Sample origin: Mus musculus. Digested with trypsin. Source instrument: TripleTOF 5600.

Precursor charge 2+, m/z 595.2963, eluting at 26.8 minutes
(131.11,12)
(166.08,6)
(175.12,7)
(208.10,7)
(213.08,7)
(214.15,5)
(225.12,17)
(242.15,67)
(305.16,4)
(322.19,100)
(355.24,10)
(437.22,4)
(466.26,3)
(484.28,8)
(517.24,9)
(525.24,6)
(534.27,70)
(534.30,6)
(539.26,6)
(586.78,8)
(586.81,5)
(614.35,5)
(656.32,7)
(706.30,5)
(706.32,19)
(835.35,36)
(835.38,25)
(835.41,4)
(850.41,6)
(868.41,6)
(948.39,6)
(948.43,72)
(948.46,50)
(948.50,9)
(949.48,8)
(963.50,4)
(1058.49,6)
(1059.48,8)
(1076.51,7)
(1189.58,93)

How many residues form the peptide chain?
It contains 10 residues.

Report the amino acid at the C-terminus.
Arginine (R)

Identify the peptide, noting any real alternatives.
IQIEGDPDFR (firm)

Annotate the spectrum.
y1	175.12
y2	322.19
y3	437.22
y4	534.27
y6	706.32
y7	835.35
y8	948.43
y9	1076.51
b2	242.15
b3	355.24
b4	484.28
b6	656.32
b8	868.41
y2-NH3	305.16
y4-NH3	517.24
y9-H2O	1058.49
y9-NH3	1059.48
b4-H2O	466.26
b8-H2O	850.41
a2	214.15
prec-NH3++	586.78
prec	1189.58

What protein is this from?
Periostin (Postn, Q62009), residues 705 to 714.